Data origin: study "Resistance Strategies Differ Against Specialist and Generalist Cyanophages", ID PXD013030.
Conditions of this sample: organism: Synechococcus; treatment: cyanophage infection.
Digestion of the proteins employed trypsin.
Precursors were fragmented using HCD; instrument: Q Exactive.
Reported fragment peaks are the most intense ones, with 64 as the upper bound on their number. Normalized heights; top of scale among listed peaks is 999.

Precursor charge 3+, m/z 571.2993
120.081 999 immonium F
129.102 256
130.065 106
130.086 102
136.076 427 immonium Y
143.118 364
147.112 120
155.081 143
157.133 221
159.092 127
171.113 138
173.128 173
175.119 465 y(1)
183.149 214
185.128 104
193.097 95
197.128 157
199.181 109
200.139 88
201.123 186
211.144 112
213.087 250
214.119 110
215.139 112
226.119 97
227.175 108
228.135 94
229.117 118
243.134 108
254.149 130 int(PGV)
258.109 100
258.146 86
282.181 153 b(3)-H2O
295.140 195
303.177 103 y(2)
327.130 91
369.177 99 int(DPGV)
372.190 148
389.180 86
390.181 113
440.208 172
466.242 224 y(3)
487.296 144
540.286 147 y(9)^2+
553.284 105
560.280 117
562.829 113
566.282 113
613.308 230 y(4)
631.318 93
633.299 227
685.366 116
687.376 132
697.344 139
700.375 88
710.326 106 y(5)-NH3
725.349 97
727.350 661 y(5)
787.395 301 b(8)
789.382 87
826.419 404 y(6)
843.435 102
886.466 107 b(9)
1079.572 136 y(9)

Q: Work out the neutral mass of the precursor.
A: Subtract 1.00728 from the m/z and multiply the result by 3: 1710.876 Da.

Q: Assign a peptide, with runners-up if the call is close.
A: VSLFADPGVVNFYQR, probability 0.99